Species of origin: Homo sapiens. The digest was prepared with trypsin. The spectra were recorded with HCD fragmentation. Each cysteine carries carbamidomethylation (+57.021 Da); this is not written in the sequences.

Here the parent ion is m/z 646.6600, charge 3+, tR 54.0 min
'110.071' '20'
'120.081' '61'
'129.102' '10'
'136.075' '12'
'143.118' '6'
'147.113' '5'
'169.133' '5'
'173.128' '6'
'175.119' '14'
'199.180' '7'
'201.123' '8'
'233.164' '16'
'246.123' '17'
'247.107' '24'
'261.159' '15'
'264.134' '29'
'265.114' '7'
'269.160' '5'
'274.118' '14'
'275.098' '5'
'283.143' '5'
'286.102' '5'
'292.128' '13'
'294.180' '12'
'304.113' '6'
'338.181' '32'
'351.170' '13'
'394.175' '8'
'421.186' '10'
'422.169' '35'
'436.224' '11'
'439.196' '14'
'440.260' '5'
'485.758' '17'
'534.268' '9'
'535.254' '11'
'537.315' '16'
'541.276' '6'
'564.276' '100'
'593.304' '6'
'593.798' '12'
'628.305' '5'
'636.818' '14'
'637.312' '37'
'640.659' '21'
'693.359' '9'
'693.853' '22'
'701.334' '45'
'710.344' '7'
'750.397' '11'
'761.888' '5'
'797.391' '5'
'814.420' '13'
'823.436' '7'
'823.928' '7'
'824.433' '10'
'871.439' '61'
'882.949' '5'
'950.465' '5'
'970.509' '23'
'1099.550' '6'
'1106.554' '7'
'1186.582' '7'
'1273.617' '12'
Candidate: QYFLLSSQ[Deamidated]VGLHPEYR
Estimated confidence: 99%
Alternative assignments: none found
Monoisotopic mass: 1936.9683 Da
Precursor mass error: -5.2 ppm
Explained intensity: 81%
Cleavages seen: 13 of 15
Source protein: Exostosin-2 (EXT2, Q93063)
Location: 251-266
Order not shown by the fragments: Q1-Y2, P13-E14
Ion assignments:
175.119 y1
338.181 y2
564.276 y4
701.334 y5
351.170 y5^2+
814.420 y6
871.439 y7
436.224 y7^2+
970.509 y8
485.758 y8^2+
1099.550 y9
1186.582 y10
593.798 y10^2+
1273.617 y11
637.312 y11^2+
693.853 y12^2+
750.397 y13^2+
823.928 y14^2+
292.128 b2
439.196 b3
797.391 y6-17
541.276 y9-18^2+
628.305 y11-18^2+
274.118 b2-18
421.186 b3-18
422.169 b3-17
534.268 b4-18
535.254 b4-17
950.465 b8-18
1106.554 b10-18
264.134 a2
640.659 prec-18^3+
173.128 int(LS-28)
201.123 int(LS)
233.164 int(FL-28)
261.159 int(FL)
286.102 int(SSQ[Deamidated]-18)
304.113 int(SSQ[Deamidated])
110.071 imm. H
120.081 imm. F
136.075 imm. Y
824.433 y14^2+ M+1